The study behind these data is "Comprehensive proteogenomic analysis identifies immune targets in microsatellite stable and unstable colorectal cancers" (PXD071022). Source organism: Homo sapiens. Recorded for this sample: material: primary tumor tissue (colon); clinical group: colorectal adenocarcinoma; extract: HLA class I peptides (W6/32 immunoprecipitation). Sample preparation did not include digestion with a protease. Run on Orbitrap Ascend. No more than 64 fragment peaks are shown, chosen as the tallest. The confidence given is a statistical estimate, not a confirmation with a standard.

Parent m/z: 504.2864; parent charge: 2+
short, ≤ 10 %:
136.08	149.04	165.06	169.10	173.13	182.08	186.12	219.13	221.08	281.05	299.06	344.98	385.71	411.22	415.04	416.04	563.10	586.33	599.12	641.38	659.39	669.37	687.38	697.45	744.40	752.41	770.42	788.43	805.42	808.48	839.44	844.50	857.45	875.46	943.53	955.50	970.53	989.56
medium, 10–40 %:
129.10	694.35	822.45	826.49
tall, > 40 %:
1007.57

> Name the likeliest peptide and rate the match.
{"GKKGRGLEY": "99%"}

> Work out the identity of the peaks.
182.08 = y1, 694.35 = y6, 822.45 = y7, 186.12 = b2, 697.45 = b7, 826.49 = b8, 805.42 = y7-NH3, 169.10 = b2-NH3, 808.48 = b8-H2O, 1007.57 = precursor, 136.08 = immonium Y

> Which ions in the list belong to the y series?
y1, y6 and y7.

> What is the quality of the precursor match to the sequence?
Calc. m/z 504.2853, error +2.2 ppm.

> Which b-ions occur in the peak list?
b2, b7 and b8.